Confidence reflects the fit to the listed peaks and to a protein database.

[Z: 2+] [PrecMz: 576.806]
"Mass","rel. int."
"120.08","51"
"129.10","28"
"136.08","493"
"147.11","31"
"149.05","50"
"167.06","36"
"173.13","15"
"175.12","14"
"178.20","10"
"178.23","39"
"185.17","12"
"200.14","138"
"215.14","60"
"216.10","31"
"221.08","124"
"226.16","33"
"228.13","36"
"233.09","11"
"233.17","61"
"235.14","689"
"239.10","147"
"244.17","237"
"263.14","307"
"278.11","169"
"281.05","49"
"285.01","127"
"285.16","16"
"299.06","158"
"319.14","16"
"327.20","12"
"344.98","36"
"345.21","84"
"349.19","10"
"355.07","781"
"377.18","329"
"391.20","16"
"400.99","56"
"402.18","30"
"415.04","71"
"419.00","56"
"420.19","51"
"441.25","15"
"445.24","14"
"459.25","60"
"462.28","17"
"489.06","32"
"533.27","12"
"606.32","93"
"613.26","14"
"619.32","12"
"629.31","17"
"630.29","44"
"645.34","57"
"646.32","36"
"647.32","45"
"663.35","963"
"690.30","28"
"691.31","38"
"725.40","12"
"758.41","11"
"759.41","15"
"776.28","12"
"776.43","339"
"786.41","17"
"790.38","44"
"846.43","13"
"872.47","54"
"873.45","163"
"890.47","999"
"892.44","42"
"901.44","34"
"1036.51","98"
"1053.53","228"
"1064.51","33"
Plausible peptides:
1) VYNIGFNTPK - 99%
Mods: none; Formula: C54H81N13O15; Monoisotopic mass: 1151.5975 Da; Bonds covered: 9 of 9; Precursor neutral mass: 1151.597 Da
Fragment matches: y8 at 890.47, y6 at 663.35, a2 at 235.14, imm. Y at 136.08, y7 at 776.43, b3 at 377.18, b2 at 263.14, y2 at 244.17, y9 at 1053.53, int YN at 278.11, y8-NH3 at 873.45, int NI-CO at 200.14, y9-NH3 at 1036.51, y5 at 606.32, y3 at 345.21, y4 at 459.25, y6-H2O at 645.34, y8-H2O at 872.47, imm. F at 120.08, int GFNT at 420.19, int NI at 228.13, y6-NH3 at 646.32, y2-H2O at 226.16, int NT at 216.10, y1 at 147.11, y1-H2O at 129.10, int NIG at 285.16, int GFN at 319.14, int YNI at 391.20, y4-H2O at 441.25, y3-H2O at 327.20, y7-H2O at 758.41

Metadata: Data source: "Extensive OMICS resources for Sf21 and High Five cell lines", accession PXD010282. The study's record names Spodoptera frugiperda and Trichoplusia ni. Sample conditions: strain: High Five; material: cells; extract: tryptic peptides, high pH reversed-phase prefractionated; method: MaxQuant Andromeda peak list, HCD FTMS. The digestion used trypsin. Note that fragments of known charge are reported as if singly charged.